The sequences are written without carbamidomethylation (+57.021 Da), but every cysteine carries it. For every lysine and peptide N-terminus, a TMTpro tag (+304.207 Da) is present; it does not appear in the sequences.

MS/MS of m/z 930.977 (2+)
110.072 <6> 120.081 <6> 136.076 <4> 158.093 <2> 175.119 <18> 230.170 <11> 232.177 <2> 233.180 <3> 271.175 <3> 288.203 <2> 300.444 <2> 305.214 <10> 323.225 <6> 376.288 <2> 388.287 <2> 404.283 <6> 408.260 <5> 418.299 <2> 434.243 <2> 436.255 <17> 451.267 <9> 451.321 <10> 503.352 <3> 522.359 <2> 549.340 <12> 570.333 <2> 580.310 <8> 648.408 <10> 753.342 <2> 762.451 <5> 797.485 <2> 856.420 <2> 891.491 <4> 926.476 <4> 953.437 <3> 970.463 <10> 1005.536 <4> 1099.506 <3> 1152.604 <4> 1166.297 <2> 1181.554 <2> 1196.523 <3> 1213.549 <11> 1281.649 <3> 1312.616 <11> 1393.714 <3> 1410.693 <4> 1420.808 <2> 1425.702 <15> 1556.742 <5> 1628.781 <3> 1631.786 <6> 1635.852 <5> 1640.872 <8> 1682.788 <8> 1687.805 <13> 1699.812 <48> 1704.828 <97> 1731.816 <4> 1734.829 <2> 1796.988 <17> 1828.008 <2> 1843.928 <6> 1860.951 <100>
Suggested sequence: MLVNENFEEYLR, 0.99
Modified residues: only the fixed ones
Formula: C77[13C]7H130N18[15N]2O25S
Calculated mass: 1859.9412 Da
Explained intensity: 49%
Cleavages seen: 11 of 11
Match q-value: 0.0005
Taxon: Homo sapiens
Observed mass: 1859.939 Da
Fragment ions: 120.081 imm F, 136.076 imm Y, 158.093 y1-NH3+, 175.119 y1+, 271.175 y2-NH3+, 288.203 y2+, 305.214 tag ion, 408.260 a1+, 434.243 y3-NH3+, 436.255 b1+, 451.267 y3+, 549.340 b2+, 580.310 y4+, 648.408 b3+, 762.451 b4+, 856.420 y6+, 891.491 b5+, 953.437 y7-NH3+, 970.463 y7+, 1005.536 b6+, 1099.506 y8+, 1152.604 b7+, 1196.523 y9-NH3+, 1213.549 y9+, 1281.649 b8+, 1312.616 y10+, 1410.693 b9+, 1425.702 y11+, 1860.951 parent+

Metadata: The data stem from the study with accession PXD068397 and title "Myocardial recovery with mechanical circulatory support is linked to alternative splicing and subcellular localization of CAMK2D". Species of origin: Homo sapiens. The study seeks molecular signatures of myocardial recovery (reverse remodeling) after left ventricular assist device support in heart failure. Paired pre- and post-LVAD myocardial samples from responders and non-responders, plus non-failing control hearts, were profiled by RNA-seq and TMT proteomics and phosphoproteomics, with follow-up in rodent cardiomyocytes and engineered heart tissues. The digest was prepared with trypsin. The instrument was Q Exactive HF-X. These are deconvoluted peaks, so an ion of higher charge, the precursor included, can appear at its 1+ m/z.